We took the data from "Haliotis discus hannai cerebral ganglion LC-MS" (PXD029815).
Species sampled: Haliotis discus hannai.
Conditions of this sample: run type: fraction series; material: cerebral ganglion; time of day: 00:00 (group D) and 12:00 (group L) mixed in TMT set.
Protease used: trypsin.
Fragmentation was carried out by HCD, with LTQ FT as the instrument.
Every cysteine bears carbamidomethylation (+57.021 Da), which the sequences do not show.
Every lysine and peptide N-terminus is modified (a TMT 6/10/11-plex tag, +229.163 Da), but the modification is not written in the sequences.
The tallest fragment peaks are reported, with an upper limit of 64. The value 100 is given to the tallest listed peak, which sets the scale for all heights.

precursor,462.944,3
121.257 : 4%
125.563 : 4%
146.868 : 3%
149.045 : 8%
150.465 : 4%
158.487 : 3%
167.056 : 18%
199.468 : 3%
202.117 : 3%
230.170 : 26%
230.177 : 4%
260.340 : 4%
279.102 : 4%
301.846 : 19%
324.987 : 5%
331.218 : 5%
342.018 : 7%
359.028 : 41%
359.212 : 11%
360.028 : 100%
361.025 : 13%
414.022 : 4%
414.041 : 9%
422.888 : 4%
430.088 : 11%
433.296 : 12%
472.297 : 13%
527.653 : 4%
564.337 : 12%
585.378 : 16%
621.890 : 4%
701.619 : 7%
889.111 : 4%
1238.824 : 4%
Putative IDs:
1) EILHTMGK, good
Calculated monoisotopic mass: 1385.8107 Da
Cleavages seen: 5 of 7
From protein: Amine oxidase (A0A977R1B8)
Position in protein: 476-483
Precursor neutral mass: 1385.810 Da
Fragment annotation: 230.17 (intact tag) | 331.22 (a1) | 359.21 (b1) | 433.30 (y2) | 472.30 (b2) | 564.34 (y3) | 585.38 (b3)